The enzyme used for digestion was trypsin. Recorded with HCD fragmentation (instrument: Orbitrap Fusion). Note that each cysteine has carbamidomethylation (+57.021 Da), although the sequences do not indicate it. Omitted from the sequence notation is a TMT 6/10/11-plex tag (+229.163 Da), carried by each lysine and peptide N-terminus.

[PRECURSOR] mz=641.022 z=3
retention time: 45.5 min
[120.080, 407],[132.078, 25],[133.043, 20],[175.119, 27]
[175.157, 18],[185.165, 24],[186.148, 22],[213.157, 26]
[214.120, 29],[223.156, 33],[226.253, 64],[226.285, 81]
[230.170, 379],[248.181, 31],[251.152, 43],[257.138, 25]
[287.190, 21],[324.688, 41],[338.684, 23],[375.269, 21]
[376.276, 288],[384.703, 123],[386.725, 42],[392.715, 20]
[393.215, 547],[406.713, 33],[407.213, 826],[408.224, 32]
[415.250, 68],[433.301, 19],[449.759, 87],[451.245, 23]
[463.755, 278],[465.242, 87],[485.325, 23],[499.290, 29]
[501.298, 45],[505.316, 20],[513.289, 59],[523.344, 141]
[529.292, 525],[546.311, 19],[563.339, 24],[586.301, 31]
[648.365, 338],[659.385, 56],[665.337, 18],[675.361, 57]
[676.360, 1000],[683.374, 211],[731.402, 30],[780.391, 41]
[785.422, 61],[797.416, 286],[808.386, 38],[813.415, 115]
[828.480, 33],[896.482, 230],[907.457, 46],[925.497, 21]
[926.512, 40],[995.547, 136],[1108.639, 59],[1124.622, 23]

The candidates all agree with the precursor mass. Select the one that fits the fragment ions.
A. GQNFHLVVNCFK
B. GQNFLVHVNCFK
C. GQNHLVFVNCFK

GQNFHLVVNCFK (A). The b and y ion matches total 16 for A, 11 for B and 10 for C.

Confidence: 0.99
Fragment assignments: 376.276 is y1, 523.344 is y2, 683.374 is y3, 797.416 is y4, 896.482 is y5, 995.547 is y6, 1108.639 is y7, 287.190 is b1, 415.250 is b2, 529.292 is b3, 676.360 is b4, 813.415 is b5, 407.213 is b5++, 926.512 is b6, 463.755 is b6++, 513.289 is b7++, 780.391 is y4-NH3, 546.311 is y7-NH3++, 501.298 is a3, 648.365 is a4, 785.422 is a5, 185.165 is internal-LV-CO, 213.157 is internal-LV, 214.120 is internal-VN, 223.156 is internal-HL-CO, 251.152 is internal-HL, 120.080 is imm. F, 133.043 is imm. C(cam), 230.170 is intact tag